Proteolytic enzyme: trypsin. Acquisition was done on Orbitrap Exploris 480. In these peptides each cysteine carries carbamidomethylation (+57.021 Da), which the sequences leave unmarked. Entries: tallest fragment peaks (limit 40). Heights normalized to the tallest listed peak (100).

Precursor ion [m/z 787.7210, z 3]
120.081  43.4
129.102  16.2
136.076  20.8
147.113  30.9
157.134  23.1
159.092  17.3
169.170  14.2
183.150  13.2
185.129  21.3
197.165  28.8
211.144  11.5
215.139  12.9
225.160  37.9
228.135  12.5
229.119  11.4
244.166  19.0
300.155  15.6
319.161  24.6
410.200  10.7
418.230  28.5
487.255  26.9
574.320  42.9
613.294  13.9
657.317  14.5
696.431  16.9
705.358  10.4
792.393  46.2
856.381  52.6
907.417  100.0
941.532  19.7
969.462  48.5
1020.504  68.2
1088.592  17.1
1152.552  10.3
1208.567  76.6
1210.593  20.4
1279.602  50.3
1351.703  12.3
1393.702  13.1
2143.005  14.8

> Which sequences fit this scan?
#1 ALDAGNAAGDILAGMIDSMGVVGDK: secure, 99%

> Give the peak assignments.
907.417 y9, 1208.567 y12, 1020.504 y10, 856.381 b10, 1279.602 y13, 969.462 b11, 792.393 y8, 574.320 y6, 147.113 y1, 418.230 y4, 319.161 y3, 157.134 a2, 185.129 b2, 129.102 y1-H2O, 300.155 b3, 613.294 b7, 229.119 LD internal, 410.200 b5-H2O, 705.358 y7

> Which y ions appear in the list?
y1, y3, y4, y6, y7, y8, y9, y10, y12 and y13.

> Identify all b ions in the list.
b2, b3, b7, b10 and b11.